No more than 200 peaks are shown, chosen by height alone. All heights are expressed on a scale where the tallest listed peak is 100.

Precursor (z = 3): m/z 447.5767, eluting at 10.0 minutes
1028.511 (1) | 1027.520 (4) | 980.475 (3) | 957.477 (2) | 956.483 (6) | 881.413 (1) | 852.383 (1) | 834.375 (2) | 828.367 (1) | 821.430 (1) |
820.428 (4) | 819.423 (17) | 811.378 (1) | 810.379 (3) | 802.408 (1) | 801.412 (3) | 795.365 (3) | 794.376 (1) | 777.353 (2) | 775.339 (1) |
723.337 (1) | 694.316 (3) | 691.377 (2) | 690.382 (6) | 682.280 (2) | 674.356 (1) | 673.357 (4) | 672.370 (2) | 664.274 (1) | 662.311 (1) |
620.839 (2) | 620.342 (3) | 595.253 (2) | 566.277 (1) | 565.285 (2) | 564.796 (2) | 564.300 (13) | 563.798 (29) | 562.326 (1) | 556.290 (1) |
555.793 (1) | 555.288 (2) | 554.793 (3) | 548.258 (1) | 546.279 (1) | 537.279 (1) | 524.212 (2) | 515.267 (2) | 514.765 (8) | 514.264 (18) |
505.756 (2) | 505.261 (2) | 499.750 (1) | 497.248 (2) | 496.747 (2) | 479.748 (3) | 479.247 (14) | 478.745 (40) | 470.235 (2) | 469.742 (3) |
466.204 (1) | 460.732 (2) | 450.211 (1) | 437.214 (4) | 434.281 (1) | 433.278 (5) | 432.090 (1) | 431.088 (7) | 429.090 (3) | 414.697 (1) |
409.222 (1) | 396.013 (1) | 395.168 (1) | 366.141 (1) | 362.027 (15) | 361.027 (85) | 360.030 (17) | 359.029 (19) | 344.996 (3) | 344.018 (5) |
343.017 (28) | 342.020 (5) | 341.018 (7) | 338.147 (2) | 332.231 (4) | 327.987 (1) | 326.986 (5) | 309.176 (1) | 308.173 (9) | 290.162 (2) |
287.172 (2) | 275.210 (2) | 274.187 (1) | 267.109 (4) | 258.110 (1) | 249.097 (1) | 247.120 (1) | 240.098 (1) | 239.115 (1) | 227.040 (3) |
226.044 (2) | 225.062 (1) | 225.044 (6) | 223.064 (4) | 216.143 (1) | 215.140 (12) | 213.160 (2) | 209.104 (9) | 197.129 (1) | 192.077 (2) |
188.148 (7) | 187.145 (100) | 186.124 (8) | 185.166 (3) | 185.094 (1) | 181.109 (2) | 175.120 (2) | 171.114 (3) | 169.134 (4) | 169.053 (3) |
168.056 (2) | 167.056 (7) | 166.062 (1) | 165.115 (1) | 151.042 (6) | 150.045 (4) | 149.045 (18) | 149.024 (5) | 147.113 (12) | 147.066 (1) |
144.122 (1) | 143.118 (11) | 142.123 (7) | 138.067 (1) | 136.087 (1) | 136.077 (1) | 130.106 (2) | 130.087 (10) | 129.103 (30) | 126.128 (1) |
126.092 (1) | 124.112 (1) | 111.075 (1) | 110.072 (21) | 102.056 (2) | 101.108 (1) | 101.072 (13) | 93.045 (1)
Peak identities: 147.113 = y1 +K | 275.210 = y2 +K | 332.231 = y3 +G | 433.278 = y4 +T | 562.326 = y5 +E | 690.382 = y6 +Q | 819.423 = y7 +E | 956.483 = y8 +H | 478.745 = y8(2+) | 1027.520 = y9 +A | 514.264 = y9(2+) | 563.798 = y10(2+) +V | 620.342 = y11(2+) +I | 215.140 = b2 +TI | 129.103 = y1-H2O | 130.087 = y1-NH3 | 672.370 = y6-H2O | 673.357 = y6-NH3 | 801.412 = y7-H2O | 469.742 = y8-H2O(2+) | 470.235 = y8-NH3(2+) | 554.793 = y10-H2O(2+) | 555.288 = y10-NH3(2+) | 197.129 = b2-H2O | 187.145 = a2 | 143.118 = int. VA-CO | 171.114 = int. VA | 181.109 = int. AH-CO | 185.166 = int. IV-CO | 186.124 = int. GK | 209.104 = int. AH | 213.160 = int. IV | 239.115 = int. HE-CO | 240.098 = int. EQ-H2O | 249.097 = int. HE-H2O | 258.110 = int. EQ | 267.109 = int. HE | 287.172 = int. TGK | 308.173 = int. VAH | 338.147 = int. AHE | 395.168 = int. HEQ | 437.214 = int. VAHE | 466.204 = int. AHEQ | 524.212 = int. HEQE | 101.072 = imm Q | 101.108 = imm K | 102.056 = imm E | 110.072 = imm H | 111.075 = imm H isotope | 130.106 = y1-H2O isotope | 144.122 = int. VA-CO isotope | 188.148 = a2 isotope | 216.143 = b2 isotope | 309.176 = int. VAH isotope | 434.281 = y4 isotope | 479.247 = y8(2+) isotope | 479.748 = y8(2+) 2nd isotope | 514.765 = y9(2+) isotope | 515.267 = y9(2+) 2nd isotope | 555.793 = y10-NH3(2+) isotope | 556.290 = y10-NH3(2+) 2nd isotope | 564.300 = y10(2+) isotope | 620.839 = y11(2+) isotope | 674.356 = y6-NH3 isotope | 802.408 = y7-H2O isotope | 820.428 = y7 isotope | 821.430 = y7 2nd isotope
Best candidate: TIVAHEQETGKK (very high)
Chemical formula: C57H97N17O20 | Calculated monoisotopic mass: 1339.7096 Da | Backbone bonds with an ion: 11 of 11 | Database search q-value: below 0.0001 | Source protein: Decapping nuclease RAI1 (RAI1, Q4I613) | Residues: 80-91

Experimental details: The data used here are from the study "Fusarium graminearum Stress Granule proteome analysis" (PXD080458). Material from Fusarium graminearum was analysed. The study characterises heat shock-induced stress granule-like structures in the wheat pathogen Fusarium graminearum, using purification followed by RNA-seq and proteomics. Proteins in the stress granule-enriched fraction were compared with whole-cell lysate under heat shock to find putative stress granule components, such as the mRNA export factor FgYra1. Sample details: extract: stress granule-enriched fraction. Digested with trypsin. The instrument in this experiment was Q Exactive.